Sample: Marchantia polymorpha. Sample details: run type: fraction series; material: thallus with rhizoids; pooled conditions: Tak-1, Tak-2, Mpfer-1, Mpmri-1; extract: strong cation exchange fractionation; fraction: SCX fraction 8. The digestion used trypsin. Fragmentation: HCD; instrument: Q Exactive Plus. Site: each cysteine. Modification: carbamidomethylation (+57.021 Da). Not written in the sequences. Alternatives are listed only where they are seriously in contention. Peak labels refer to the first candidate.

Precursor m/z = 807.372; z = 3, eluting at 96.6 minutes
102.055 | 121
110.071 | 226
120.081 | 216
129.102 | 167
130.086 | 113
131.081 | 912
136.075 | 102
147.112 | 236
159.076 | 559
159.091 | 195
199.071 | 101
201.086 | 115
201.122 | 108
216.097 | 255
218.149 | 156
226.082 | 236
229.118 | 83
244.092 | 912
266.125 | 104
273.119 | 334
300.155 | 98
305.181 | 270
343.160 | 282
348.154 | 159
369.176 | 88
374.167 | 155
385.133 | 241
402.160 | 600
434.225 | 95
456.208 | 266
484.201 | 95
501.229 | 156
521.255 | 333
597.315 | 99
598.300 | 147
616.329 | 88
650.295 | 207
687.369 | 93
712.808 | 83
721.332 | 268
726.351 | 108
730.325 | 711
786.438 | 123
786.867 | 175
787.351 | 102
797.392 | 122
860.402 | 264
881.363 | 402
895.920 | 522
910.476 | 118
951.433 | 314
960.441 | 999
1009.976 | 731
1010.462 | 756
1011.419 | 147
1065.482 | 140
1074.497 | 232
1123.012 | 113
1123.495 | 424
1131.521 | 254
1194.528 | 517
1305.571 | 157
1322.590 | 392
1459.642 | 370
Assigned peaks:
- 102.055: Imm-E
- 110.071: Imm-H
- 120.081: Imm-F
- 129.102: y1-H2O
- 130.086: y1-NH3
- 131.081: a2
- 147.112: y1
- 159.076: b2
- 201.086: internal EA
- 201.122: y2-NH3
- 216.097: internal NE-CO
- 218.149: y2
- 226.082: internal NE-H2O
- 229.118: internal EV
- 244.092: internal NE
- 266.125: internal HQ
- 273.119: b3
- 300.155: internal VEA
- 305.181: y3
- 343.160: internal NEV
- 348.154: internal EAF
- 374.167: a4
- 385.133: b4-NH3
- 402.160: b4
- 434.225: y4
- 484.201: b5-NH3
- 501.229: b5
- 521.255: y5
- 650.295: y6
- 721.332: y7
- 730.325: y13++
- 786.867: y14++
- 860.402: y15++
- 881.363: y8
- 895.920: y16++
- 951.433: y17-H2O++
- 960.441: y17++
- 1009.976: y18++
- 1065.482: y19-H2O++
- 1074.497: y19++
- 1123.012: y20-NH3++
- 1123.495: y10
- 1131.521: y20++
- 1194.528: y11
- 1322.590: y12
- 1459.642: y13
Proposed sequence: SANEVEAFIHQALECAESESAK
Assignment confidence: high
Chemical formula: C101H158N28O39S
Cleavages seen: 19 of 21
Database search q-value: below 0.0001
Neutral mass: 2419.094 Da